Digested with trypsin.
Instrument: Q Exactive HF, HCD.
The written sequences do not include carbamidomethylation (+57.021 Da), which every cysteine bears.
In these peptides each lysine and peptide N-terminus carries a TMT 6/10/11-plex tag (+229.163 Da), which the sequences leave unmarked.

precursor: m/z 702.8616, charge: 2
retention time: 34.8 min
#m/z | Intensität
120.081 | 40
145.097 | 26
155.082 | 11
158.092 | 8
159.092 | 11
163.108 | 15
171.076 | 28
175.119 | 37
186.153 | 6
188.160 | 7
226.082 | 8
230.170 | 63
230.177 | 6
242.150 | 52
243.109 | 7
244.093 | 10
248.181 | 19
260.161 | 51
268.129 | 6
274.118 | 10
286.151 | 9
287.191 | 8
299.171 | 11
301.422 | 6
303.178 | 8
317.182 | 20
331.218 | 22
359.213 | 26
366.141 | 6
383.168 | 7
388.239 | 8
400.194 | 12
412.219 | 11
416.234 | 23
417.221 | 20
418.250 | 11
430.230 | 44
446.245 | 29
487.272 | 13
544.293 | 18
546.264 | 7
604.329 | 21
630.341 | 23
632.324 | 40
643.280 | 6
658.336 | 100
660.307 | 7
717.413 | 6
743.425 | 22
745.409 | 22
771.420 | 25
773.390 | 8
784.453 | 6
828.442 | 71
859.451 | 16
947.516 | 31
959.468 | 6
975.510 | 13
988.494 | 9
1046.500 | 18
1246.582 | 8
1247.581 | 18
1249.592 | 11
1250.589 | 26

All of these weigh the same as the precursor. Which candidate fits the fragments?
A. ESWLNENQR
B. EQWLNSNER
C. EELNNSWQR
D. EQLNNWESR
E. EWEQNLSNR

A fits best. Matched b and y fragment ions: 14 for A, 4 for B, 4 for C, 5 for D and 3 for E.

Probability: 0.99
Fragment assignments: 175.119 is y1; 303.178 is y2; 417.221 is y3; 546.264 is y4; 660.307 is y5; 773.390 is y6; 959.468 is y7; 1046.500 is y8; 359.213 is b1; 446.245 is b2; 632.324 is b3; 745.409 is b4; 859.451 is b5; 988.494 is b6; 158.092 is y1-NH3; 286.151 is y2-NH3; 400.194 is y3-NH3; 643.280 is y5-NH3; 331.218 is a1; 418.250 is a2; 604.329 is a3; 717.413 is a4; 159.092 is immonium W; 230.170 is cleaved tag